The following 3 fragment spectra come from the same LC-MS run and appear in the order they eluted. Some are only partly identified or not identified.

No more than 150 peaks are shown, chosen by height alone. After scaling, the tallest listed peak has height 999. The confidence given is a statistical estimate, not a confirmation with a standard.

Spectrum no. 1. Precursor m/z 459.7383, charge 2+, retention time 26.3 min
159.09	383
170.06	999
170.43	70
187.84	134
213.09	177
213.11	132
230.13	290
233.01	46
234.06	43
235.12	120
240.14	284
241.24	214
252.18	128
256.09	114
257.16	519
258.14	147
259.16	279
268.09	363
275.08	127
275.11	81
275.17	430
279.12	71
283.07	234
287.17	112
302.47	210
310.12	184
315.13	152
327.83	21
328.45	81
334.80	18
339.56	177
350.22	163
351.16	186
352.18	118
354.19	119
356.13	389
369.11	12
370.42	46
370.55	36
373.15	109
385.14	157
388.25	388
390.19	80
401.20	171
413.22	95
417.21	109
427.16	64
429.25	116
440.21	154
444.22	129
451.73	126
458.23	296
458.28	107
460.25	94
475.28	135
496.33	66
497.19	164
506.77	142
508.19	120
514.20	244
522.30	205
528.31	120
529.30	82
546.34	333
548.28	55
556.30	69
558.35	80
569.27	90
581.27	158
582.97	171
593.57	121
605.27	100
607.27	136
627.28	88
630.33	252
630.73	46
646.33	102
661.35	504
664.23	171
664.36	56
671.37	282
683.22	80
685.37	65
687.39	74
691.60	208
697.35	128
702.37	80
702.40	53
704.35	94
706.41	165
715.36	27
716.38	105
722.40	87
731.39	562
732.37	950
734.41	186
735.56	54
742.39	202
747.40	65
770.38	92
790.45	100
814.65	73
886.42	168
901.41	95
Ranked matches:
1. WADASLQK (confidence 85%)
Chemical formula: C41H63N11O13 | Error: +1.5 ppm | Bond coverage: 5 of 7 | From protein: Low-density lipoprotein receptor-related protein 2 (Lrp2, A2ARV4)
Matched peaks: immonium W (159.09), a2 (230.13), y2-H2O (257.16), y2-NH3 (258.14), y2 (275.17), b3 (373.15), y3 (388.25), y4 (475.28), y5-H2O (528.31), y5-NH3 (529.30), y5 (546.34), y6 (661.35), y7-NH3 (715.36)

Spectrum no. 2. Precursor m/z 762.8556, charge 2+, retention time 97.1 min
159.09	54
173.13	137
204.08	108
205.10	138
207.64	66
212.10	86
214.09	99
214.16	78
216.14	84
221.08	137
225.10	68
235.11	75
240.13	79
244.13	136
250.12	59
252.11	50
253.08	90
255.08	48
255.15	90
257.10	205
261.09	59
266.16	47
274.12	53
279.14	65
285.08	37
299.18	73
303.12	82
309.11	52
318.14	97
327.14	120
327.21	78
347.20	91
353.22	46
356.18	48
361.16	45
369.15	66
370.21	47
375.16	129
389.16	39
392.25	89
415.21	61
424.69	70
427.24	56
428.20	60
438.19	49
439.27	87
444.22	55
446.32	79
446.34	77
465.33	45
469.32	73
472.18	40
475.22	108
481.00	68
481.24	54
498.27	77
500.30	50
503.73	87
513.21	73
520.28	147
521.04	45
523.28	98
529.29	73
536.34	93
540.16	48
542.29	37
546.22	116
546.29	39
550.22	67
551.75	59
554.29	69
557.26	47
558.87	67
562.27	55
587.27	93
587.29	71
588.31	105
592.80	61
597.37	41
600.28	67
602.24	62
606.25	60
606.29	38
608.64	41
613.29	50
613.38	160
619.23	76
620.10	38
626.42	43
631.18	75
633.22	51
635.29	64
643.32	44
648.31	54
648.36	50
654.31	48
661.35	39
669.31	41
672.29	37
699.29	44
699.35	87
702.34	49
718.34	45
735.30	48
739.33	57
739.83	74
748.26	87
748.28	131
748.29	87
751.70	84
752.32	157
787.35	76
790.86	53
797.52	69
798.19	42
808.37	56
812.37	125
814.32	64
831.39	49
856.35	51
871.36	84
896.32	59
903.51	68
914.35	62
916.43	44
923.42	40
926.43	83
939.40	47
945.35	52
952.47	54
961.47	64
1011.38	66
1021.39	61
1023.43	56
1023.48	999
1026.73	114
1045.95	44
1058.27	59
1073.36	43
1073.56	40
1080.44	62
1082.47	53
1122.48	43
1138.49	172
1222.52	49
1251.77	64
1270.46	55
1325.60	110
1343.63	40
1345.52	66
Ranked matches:
1. SIWDPNYEEFPK (confidence 65%)
Matched peaks: immonium W (159.09), a2 (173.13), y8-NH3^2 (503.73), y4 (520.28), y6 (812.37), y7 (926.43), y8 (1023.48), y9 (1138.49)

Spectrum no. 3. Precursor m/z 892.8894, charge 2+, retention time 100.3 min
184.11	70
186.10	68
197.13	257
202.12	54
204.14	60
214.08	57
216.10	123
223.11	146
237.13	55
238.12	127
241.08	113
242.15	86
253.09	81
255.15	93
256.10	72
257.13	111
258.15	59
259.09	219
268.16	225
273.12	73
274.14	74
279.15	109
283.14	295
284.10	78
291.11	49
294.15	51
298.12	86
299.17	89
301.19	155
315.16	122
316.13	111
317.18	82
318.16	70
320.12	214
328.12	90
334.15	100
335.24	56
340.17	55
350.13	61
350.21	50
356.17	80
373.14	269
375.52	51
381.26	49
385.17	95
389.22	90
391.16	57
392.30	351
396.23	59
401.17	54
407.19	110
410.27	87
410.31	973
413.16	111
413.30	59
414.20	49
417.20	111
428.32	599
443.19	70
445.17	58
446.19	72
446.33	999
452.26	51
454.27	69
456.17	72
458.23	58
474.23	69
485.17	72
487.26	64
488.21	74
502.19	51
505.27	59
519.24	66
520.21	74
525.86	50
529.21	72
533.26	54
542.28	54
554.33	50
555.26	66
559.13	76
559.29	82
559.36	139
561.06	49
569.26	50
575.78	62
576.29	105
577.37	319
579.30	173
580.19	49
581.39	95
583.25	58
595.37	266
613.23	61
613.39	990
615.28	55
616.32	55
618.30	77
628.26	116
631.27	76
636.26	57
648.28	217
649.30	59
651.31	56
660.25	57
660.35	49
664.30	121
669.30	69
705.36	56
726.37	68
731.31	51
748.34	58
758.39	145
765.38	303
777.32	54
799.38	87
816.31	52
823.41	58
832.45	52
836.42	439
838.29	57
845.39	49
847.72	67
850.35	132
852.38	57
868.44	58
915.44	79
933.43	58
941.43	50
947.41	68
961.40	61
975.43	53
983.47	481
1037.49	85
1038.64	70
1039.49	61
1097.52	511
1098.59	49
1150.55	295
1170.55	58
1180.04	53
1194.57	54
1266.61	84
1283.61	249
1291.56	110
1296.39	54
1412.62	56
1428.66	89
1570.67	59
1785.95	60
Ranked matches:
1. GGEEEWNFAWEQFR (confidence 99%)
Chemical formula: C82H105N21O25 | Error: +2.9 ppm | Bond coverage: 7 of 13 | From protein: Aminopeptidase N (Anpep, P97449)
Matched peaks: a3 (216.10), b4 (373.14), b5 (502.19), y4 (579.30), y5-NH3 (748.34), y5 (765.38), y6 (836.42), y7 (983.47), y8 (1097.52), y9-NH3 (1266.61), y9 (1283.61)

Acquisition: organism=Mus musculus. Digestion: trypsin. Data acquired on impact II.